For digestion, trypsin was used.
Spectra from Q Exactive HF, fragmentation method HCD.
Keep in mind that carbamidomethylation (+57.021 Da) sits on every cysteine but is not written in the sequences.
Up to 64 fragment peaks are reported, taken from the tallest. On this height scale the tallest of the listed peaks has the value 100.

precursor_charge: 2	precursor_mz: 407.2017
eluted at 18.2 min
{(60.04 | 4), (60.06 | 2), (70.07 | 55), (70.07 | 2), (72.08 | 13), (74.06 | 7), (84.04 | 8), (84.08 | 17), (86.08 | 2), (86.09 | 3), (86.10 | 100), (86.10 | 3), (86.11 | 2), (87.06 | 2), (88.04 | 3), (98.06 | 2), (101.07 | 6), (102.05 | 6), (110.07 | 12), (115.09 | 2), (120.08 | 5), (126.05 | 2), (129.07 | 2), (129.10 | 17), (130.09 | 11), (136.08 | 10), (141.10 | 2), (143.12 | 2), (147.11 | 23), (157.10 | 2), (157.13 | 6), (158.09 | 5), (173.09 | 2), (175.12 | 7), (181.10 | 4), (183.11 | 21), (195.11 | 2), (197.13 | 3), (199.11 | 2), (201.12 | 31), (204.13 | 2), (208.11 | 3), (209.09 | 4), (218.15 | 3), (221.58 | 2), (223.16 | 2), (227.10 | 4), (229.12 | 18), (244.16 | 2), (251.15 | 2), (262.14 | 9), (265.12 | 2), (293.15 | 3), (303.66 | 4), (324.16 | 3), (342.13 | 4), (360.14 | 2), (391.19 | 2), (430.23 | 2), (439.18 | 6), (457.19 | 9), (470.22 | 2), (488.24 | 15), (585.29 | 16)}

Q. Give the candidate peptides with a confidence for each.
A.
1) LDPPEDK, probability 0.98

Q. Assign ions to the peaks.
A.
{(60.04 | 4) [unknown], (60.06 | 2) [unknown], (70.07 | 55) [immonium P], (70.07 | 2) [unknown], (72.08 | 13) [unknown], (74.06 | 7) [unknown], (84.04 | 8) [immonium E-H2O], (84.08 | 17) [immonium K-NH3], (86.08 | 2) [unknown], (86.09 | 3) [unknown], (86.10 | 100) [immonium L/I], (86.10 | 3) [unknown], (86.11 | 2) [unknown], (87.06 | 2) [unknown], (88.04 | 3) [immonium D], (98.06 | 2) [unknown], (101.07 | 6) [unknown], (102.05 | 6) [immonium E], (110.07 | 12) [unknown], (115.09 | 2) [unknown], (120.08 | 5) [unknown], (126.05 | 2) [unknown], (129.07 | 2) [unknown], (129.10 | 17) [y1-H2O], (130.09 | 11) [y1-NH3], (136.08 | 10) [unknown], (141.10 | 2) [unknown], (143.12 | 2) [unknown], (147.11 | 23) [y1], (157.10 | 2) [unknown], (157.13 | 6) [unknown], (158.09 | 5) [unknown], (173.09 | 2) [unknown], (175.12 | 7) [unknown], (181.10 | 4) [unknown], (183.11 | 21) [unknown], (195.11 | 2) [internal PP], (197.13 | 3) [unknown], (199.11 | 2) [internal PE-CO], (201.12 | 31) [a2], (204.13 | 2) [unknown], (208.11 | 3) [unknown], (209.09 | 4) [internal PE-H2O], (218.15 | 3) [unknown], (221.58 | 2) [unknown], (223.16 | 2) [unknown], (227.10 | 4) [internal PE], (229.12 | 18) [b2], (244.16 | 2) [unknown], (251.15 | 2) [unknown], (262.14 | 9) [y2], (265.12 | 2) [unknown], (293.15 | 3) [y5^2], (303.66 | 4) [unknown], (324.16 | 3) [internal PPE], (342.13 | 4) [internal PED], (360.14 | 2) [unknown], (391.19 | 2) [y3], (430.23 | 2) [unknown], (439.18 | 6) [internal DPPE], (457.19 | 9) [unknown], (470.22 | 2) [y4-H2O], (488.24 | 15) [y4], (585.29 | 16) [y5]}

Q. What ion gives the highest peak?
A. The annotation at m/z 86.10 is immonium L/I, which stands for the immonium ion of leucine or isoleucine.

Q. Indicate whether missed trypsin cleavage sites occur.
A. Zero missed sites.

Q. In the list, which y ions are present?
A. y1, y2, y3, y4 and y5.

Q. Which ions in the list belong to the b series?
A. b2.